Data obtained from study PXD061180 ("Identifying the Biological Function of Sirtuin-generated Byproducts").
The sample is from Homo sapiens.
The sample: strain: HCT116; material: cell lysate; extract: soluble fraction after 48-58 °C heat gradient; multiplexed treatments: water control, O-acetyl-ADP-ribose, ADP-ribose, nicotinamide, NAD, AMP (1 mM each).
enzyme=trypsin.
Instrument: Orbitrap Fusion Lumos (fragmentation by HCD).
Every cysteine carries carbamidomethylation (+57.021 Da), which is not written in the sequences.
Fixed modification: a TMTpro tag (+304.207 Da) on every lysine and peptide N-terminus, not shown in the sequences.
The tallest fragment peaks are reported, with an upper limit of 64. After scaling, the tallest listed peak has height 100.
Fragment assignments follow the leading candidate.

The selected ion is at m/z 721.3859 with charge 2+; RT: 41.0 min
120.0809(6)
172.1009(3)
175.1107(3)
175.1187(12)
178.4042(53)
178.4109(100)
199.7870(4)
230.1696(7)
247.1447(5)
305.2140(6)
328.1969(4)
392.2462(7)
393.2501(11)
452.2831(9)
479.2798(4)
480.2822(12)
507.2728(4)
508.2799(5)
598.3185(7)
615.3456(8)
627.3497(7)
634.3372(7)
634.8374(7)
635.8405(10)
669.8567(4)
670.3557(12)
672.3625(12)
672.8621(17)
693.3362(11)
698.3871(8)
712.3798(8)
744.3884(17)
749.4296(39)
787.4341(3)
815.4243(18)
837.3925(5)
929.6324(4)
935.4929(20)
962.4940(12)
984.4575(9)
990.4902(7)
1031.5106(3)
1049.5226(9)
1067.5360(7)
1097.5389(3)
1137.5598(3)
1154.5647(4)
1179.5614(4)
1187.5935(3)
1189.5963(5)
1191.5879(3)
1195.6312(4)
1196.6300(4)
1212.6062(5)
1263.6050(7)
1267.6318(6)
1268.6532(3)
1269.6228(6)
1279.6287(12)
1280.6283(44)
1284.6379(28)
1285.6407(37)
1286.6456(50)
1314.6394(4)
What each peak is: 175.1187 y1, 749.4296 y7, 935.4929 y9, 392.2462 b1, 507.2728 b2, 693.3362 b4, 837.3925 b6, 984.4575 b7, 1097.5389 b8, 1154.5647 b9, 328.1969 y3-NH3, 479.2798 a2, 712.3798 parent-H2O²⁺, 120.0809 Imm-F, 305.2140 tag ion
What it could be: {"SDADSGFLGLR": "99%"}
PTMs: only the fixed ones
Calculated monoisotopic mass: 1440.7533 Da
Precursor error: +2.7 ppm
Explained intensity: 19%
Bond coverage: 8 of 10
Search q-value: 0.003
Source protein: Ribosome biogenesis protein NOP53 (NOP53, Q9NZM5)
Residues whose order the peaks leave open: A3-D4, S5-G6